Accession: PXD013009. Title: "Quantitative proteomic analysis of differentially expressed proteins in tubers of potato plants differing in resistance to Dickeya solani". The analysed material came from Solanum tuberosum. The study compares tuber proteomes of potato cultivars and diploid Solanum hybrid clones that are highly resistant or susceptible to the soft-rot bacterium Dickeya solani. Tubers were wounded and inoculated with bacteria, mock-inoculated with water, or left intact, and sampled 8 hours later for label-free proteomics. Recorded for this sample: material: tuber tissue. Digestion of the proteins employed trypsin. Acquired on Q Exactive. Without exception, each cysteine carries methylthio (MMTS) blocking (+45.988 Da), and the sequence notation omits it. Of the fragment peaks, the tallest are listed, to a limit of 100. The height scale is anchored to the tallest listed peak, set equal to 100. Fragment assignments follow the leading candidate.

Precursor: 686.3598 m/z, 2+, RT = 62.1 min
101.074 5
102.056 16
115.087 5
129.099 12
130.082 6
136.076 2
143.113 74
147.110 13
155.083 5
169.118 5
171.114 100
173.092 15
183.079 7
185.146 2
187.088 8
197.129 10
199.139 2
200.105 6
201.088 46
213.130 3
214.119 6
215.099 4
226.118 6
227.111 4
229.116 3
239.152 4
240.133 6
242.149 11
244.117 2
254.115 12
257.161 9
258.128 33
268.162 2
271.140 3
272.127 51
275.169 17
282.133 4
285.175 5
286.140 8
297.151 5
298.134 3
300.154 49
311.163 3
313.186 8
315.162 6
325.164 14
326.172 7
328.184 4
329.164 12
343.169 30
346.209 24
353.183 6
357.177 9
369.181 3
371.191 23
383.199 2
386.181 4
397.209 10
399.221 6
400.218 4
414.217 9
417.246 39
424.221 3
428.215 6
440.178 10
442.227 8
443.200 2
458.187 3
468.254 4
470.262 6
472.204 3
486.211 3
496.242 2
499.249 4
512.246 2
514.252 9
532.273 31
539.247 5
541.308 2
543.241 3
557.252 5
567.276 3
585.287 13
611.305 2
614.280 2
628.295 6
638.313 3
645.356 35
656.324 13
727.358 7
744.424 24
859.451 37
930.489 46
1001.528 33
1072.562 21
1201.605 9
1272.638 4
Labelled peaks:
275.169	y(2) +QK
346.209	y(3) +A
417.246	y(4) +A
532.273	y(5) +D
645.356	y(6) +L
744.424	y(7) +V
859.451	y(8) +D
930.489	y(9) +A
1001.528	y(10) +A
1072.562	y(11) +A
1201.605	y(12) +E
1272.638	y(13) +A
171.114	b(2) +VA
300.154	b(3) +E
371.191	b(4) +A
442.227	b(5) +A
628.295	b(7) +AD
727.358	b(8) +V
257.161	y(2)-H2O
400.218	y(4)-NH3
353.183	b(4)-H2O
424.221	b(5)-H2O
173.092	int(AE-CO)
200.105	int(AQ)
201.088	int(AE)
214.119	int(AAA)
229.116	int(LD)
271.140	int(AAQ)
286.140	int(ADV)
328.184	int(DVL)
357.177	int(AADV)
399.221	int(ADVL)
102.056	E immonium
Match: VAEAAADVLDAAQK 0.99
Explained intensity: 56% | Neutral mass: 1370.705 Da | Order not shown by the fragments: Q13-K14